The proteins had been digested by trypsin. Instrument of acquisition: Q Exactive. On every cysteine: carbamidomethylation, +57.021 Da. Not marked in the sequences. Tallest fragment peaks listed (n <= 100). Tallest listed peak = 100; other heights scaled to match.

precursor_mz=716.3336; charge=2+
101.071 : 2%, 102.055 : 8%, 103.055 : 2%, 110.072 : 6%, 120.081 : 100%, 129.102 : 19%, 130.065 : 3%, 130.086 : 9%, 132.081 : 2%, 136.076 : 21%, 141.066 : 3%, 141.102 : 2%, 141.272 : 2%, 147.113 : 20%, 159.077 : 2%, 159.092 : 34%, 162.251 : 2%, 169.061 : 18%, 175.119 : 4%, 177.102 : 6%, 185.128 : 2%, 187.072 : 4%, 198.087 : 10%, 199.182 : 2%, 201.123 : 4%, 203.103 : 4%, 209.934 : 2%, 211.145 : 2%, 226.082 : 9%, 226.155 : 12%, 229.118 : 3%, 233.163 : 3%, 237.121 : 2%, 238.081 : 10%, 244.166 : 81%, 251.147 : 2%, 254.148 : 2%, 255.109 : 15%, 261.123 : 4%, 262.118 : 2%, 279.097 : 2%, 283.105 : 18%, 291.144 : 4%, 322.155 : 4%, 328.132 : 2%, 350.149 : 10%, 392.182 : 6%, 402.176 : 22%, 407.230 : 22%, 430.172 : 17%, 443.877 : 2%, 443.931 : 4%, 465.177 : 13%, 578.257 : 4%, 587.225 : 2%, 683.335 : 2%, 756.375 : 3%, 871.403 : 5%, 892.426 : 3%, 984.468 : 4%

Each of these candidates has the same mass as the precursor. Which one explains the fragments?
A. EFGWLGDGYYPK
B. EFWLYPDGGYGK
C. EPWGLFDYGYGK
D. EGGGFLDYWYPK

D, peptide EGGGFLDYWYPK. Matched ions (b and y): 3 for A, 1 for B, 1 for C and 7 for D.

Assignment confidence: 99%
Annotation: 120.081 immonium F | 244.166 y(2) | 159.092 immonium W | 407.230 y(3) | 136.076 immonium Y | 147.113 y(1) | 129.102 y(1)-H2O | 283.105 b(4)-H2O | 169.061 b(2)-H2O | 430.172 b(5)-H2O | 465.177 internal DYW | 226.155 y(2)-H2O | 350.149 internal YW | 226.082 b(3)-H2O | 130.086 y(1)-NH3 | 102.055 a(1) | 392.182 internal LDY | 871.403 y(6) | 322.155 internal YW-CO | 984.468 y(7) | 201.123 internal LD-CO | 261.123 internal YP | 187.072 b(2) | 756.375 y(5) | 229.118 internal LD | 279.097 internal DY | 159.077 a(2) | 262.118 internal GGF